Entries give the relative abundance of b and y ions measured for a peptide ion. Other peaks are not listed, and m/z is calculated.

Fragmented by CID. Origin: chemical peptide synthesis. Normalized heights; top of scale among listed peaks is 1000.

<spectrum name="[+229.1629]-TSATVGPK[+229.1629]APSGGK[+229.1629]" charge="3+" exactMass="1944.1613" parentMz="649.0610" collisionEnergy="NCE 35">
<m_z>331.218 337.705 373.224 376.276 418.250 433.297 489.287 490.319 551.853 577.351 590.335 600.871 628.890 636.390 674.403 678.424 689.403 728.948 745.441 746.425 756.943 764.467 785.454 807.983 843.477 1102.698 1199.751 1200.735 1256.773 1271.772</m_z>
<int>70 20 10 70 70 60 110 140 30 80 220 1000 890 730 880 100 230 250 230 250 40 180 70 330 10 20 20 20 40 20</int>
<ann>"b1+" "y5++" "y6++" "y1+" "b2+" "y2+" "b3+" "y3+" "y7++" "y4+" "b4+" "b8++" "y9++" "b9++" "y5+" "y10++" "b5+" "y11++" "y6+" "b6+" "b12++" "y12++" "b13++" "y13++" "b7+" "y7+" "y8+" "b8+" "y9+" "b9+"</ann>
</spectrum>

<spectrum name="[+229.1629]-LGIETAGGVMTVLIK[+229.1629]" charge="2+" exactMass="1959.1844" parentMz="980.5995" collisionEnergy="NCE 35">
<m_z>343.254 376.276 400.276 489.360 513.360 545.349 573.860 602.444 642.402 659.902 701.512 724.423 743.450 780.965 802.560 809.476 814.487 871.509 928.530 933.600 1027.599 1032.669 1089.690 1146.712 1158.639 1217.749 1259.687 1318.797 1358.755 1447.839 1471.839 1560.923 1584.923 1617.945</m_z>
<int>259 1000 296 370 222 74 74 407 481 74 296 74 519 148 259 222 444 296 481 667 593 111 111 407 185 370 148 407 185 296 296 74 407 407</int>
<ann>"b1+" "y1+" "b2+" "y2+" "b3+" "y8++" "y9++" "y3+" "b4+" "y11++" "y4+" "y12++" "b5+" "y13++" "y5+" "y14++" "b6+" "b7+" "b8+" "y6+" "b9+" "y7+" "y8+" "y9+" "b10+" "y10+" "b11+" "y11+" "b12+" "y12+" "b13+" "y13+" "b14+" "y14+"</ann>
</spectrum>

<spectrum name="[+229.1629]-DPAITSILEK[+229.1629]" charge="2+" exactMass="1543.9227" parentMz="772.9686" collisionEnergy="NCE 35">
<m_z>345.197 376.276 442.250 460.287 505.318 513.287 600.874 618.402 626.371 727.419 731.486 814.451 818.518 919.566 927.535 1032.650 1040.619 1103.687 1169.661 1200.740</m_z>
<int>710 310 30 50 160 130 30 310 330 110 90 80 170 440 130 130 130 60 210 1000</int>
<ann>"b1+" "y1+" "b2+" "y6++" "y2+" "b3+" "y9++" "y3+" "b4+" "b5+" "y4+" "b6+" "y5+" "y6+" "b7+" "y7+" "b8+" "y8+" "b9+" "y9+"</ann>
</spectrum>

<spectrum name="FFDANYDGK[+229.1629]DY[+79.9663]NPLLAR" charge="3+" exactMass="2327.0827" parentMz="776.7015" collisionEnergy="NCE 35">
<m_z>246.156 295.144 342.214 359.240 410.171 463.728 472.324 481.208 521.242 569.377 595.251 644.314 683.420 699.871 701.827 728.382 758.314 785.895 823.342 867.427 873.341 880.364 924.448 926.450 928.890 930.363 959.967 985.432 1017.480 1041.476 1077.493 1091.014 1287.621 1398.734</m_z>
<int>40 50 20 70 80 50 30 50 10 180 60 60 130 120 100 710 400 360 60 590 100 130 520 120 70 20 390 120 1000 200 110 60 10 30</int>
<ann>"y2+" "b2+" "y6++" "y3+" "b3+" "y7++" "y4+" "b4+" "y8++" "y5+" "b5+" "b9++" "y6+" "y9++" "b10++" "y10++" "b6+" "y11++" "b11++" "y12++" "b7+" "b12++" "y13++" "y7+" "b13++" "b8+" "y14++" "b14++" "y15++" "y8+" "b16++" "y16++" "b9+" "y9+"</ann>
</spectrum>

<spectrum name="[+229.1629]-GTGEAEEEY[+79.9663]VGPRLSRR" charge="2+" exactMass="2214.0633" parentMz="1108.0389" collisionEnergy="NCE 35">
<m_z>331.220 388.239 418.252 445.261 470.794 531.336 574.303 592.308 645.341 656.830 687.437 721.351 774.383 784.490 785.872 821.391 841.511 842.875 885.912 899.417 903.426 914.423 940.580 942.933 964.947 1020.983 1032.468 1183.610 1275.498 1312.652 1374.566 1431.588 1441.695 1570.737 1641.774 1684.742 1797.826 1884.858</m_z>
<int>10 20 20 50 10 50 410 20 100 20 30 60 580 40 30 140 50 30 80 60 810 130 60 140 160 580 1000 160 30 150 60 50 140 30 110 20 10 40</int>
<ann>"y2+" "b2+" "y3+" "b3+" "y8++" "y4+" "b4+" "y9++" "b5+" "y10++" "y5+" "y11++" "b6+" "y6+" "y12++" "y13++" "y7+" "b13++" "y14++" "b14++" "b7+" "y15++" "y8+" "b15++" "y16++" "b16++" "b8+" "y9+" "b9+" "y10+" "b10+" "b11+" "y11+" "y12+" "y13+" "b13+" "b14+" "b15+"</ann>
</spectrum>

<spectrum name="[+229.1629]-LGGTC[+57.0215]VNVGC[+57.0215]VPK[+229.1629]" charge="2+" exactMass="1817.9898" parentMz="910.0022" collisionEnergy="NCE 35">
<m_z>343.254 376.276 400.276 457.297 473.328 558.345 572.397 631.333 681.857 718.376 732.428 738.879 789.449 817.444 888.517 931.487 1002.560 1030.555 1087.577 1101.629 1247.607 1261.659 1346.676 1362.707 1419.729 1443.729 1476.750</m_z>
<int>60 170 40 40 1000 60 110 20 10 140 70 20 470 160 230 220 220 260 110 70 310 90 680 50 50 30 130</int>
<ann>"b1+" "y1+" "b2+" "b3+" "y2+" "b4+" "y3+" "y9++" "y10++" "b5+" "y4+" "y12++" "y5+" "b6+" "y6+" "b7+" "y7+" "b8+" "b9+" "y8+" "b10+" "y9+" "b11+" "y10+" "y11+" "b12+" "y12+"</ann>
</spectrum>

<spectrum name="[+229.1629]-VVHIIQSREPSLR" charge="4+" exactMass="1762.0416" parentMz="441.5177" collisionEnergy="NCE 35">
<m_z>175.119 236.648 282.159 283.187 301.169 329.239 339.729 362.540 375.235 379.219 388.247 396.271 400.235 422.735 428.307 431.261 445.921 460.300 472.288 478.944 486.765 492.623 530.317 543.307 565.366 599.849 601.330 668.378 678.450 738.430</m_z>
<int>30 10 20 500 10 70 180 110 10 10 40 40 70 130 430 110 20 20 130 40 410 40 20 1000 490 950 180 20 20 20</int>
<ann>"y1+" "y4++" "y7+++" "b3++" "y5++" "b1+" "b4++" "y9+++" "y3+" "y6++" "b8+++" "b5++" "y10+++" "y7++" "b2+" "b9+++" "y11+++" "b6++" "y4+" "y12+++" "y8++" "b11+++" "b12+++" "y9++" "b3+" "y10++" "y5+" "y11++" "b4+" "b11++"</ann>
</spectrum>

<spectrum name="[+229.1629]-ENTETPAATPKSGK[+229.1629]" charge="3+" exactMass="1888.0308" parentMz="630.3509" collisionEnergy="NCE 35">
<m_z>188.642 260.668 324.716 359.213 373.242 376.276 423.766 433.297 459.285 473.256 494.803 520.329 543.329 574.303 593.853 648.424 658.375 685.362 703.346 708.898 728.878 745.477 757.388 765.920 804.394 846.525 901.446 917.562 972.484 988.599 1043.521 1085.652 1144.568 1186.699</m_z>
<int>30 20 90 230 390 200 160 320 110 350 20 830 430 130 400 230 120 70 260 80 140 1000 120 80 620 140 170 150 190 230 160 80 380 10</int>
<ann>"y1++" "y3++" "y4++" "b1+" "y5++" "y1+" "y6++" "y2+" "y7++" "b2+" "y8++" "y3+" "y9++" "b3+" "y10++" "y4+" "y11++" "b11++" "b4+" "y12++" "b12++" "y5+" "b13++" "y13++" "b5+" "y6+" "b6+" "y7+" "b7+" "y8+" "b8+" "y9+" "b9+" "y10+"</ann>
</spectrum>

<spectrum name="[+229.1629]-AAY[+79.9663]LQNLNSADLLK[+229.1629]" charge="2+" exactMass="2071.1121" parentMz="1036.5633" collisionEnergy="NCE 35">
<m_z>301.207 372.244 376.276 489.360 602.444 615.274 717.471 728.358 729.430 788.508 850.945 856.417 875.540 886.463 970.460 989.583 1083.544 1102.667 1197.587 1216.710 1284.619 1344.768 1355.656 1457.853 1470.683 1583.767 1696.851 1700.882 1771.919</m_z>
<int>70 120 430 220 1000 280 250 240 60 180 20 390 340 10 400 590 390 240 280 380 40 190 60 210 740 160 280 60 120</int>
<ann>"b1+" "b2+" "y1+" "y2+" "y3+" "b3+" "y4+" "b4+" "y11++" "y5+" "y12++" "b5+" "y6+" "y13++" "b6+" "y7+" "b7+" "y8+" "b8+" "y9+" "b9+" "y10+" "b10+" "y11+" "b11+" "b12+" "b13+" "y12+" "y13+"</ann>
</spectrum>

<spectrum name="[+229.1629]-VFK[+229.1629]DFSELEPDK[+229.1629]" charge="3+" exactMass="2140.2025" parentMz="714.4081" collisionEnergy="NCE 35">
<m_z>294.681 376.276 417.286 474.800 491.303 548.334 588.355 591.850 656.371 777.434 830.482 883.474 948.592 959.525 1046.557 1193.625 1311.735 1553.862</m_z>
<int>40 210 20 480 30 40 530 70 340 1000 60 120 20 10 20 50 10 20</int>
<ann>"y3++" "y1+" "b3++" "b4++" "y2+" "b5++" "y3+" "b6++" "b7++" "b9++" "y5+" "b11++" "b4+" "y6+" "y7+" "y8+" "b7+" "b9+"</ann>
</spectrum>